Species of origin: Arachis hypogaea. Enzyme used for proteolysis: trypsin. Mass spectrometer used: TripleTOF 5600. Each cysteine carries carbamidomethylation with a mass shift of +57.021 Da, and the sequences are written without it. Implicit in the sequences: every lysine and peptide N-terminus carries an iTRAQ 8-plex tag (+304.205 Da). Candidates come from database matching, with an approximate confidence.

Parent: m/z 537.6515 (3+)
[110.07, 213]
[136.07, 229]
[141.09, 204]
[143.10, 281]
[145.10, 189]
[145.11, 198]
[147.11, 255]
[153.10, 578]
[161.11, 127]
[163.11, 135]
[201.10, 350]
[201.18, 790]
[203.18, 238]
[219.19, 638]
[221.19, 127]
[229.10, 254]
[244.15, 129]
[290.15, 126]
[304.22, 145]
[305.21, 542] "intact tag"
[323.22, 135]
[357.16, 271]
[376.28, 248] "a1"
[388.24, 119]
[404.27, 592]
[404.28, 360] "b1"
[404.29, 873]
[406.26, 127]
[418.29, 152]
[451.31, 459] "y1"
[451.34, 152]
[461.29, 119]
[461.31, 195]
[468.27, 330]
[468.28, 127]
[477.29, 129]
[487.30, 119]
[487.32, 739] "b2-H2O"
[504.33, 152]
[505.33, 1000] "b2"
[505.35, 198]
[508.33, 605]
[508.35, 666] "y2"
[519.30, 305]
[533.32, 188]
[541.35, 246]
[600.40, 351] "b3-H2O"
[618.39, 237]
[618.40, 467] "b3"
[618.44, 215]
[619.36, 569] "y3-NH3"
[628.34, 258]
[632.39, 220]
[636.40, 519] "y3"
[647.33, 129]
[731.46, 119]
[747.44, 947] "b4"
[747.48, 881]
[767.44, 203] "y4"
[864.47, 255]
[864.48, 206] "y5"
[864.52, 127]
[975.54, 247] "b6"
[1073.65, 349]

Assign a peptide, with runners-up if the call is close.
* VTIEPMQGK (99%)

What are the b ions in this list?
b1, b2, b3, b4 and b6.

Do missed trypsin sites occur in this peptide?
No missed cleavages.

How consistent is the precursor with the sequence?
Theoretical m/z 537.6514; mass error +0.2 ppm.